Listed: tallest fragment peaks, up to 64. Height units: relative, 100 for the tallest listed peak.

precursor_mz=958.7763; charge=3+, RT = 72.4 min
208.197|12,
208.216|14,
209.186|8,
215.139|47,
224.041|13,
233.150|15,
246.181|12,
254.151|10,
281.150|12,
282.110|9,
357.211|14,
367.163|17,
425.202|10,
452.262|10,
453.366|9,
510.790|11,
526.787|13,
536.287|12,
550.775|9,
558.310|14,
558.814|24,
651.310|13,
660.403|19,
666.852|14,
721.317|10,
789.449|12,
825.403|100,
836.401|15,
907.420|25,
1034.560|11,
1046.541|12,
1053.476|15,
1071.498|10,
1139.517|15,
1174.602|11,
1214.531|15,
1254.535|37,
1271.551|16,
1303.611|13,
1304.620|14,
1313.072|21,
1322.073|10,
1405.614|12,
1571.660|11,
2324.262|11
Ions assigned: y2 233.150, y6 660.403, y7 789.449, y9 1046.541, y10 1174.602, b5 536.287, b6 651.310, b8 836.401, b9 907.420, b11 1139.517, b12 1254.535, b14 1571.660, b21++ 1214.531, y2-H2O 215.139, b23-NH3++ 1313.072
Candidate: IGEVHDGQATMDWMEQEQERGITIT
Match confidence: near certain
Modified residues: none
Molecular formula: C120H188N34O44S2
Monoisotopic mass: 2873.2960 Da
Error: +3.8 ppm
Intensity explained: 38%
Bonds covered: 13 of 24
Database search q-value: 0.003
Protein match: Elongation factor G (fusA, A0A2Z6AV56)
Residues: 40-64
Protein's organism: Desulfovibrio ferrophilus
Order not fixed by the main ion series: I1-H5, G7-Q8, T10-M11, W13-M14, E17-Q18, R20-G21, I22-T23, I24-T25

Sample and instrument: Source organism: Desulfovibrio ferrophilus. Digestion of the proteins employed trypsin. Tandem mass spectra were obtained on Q Exactive HF.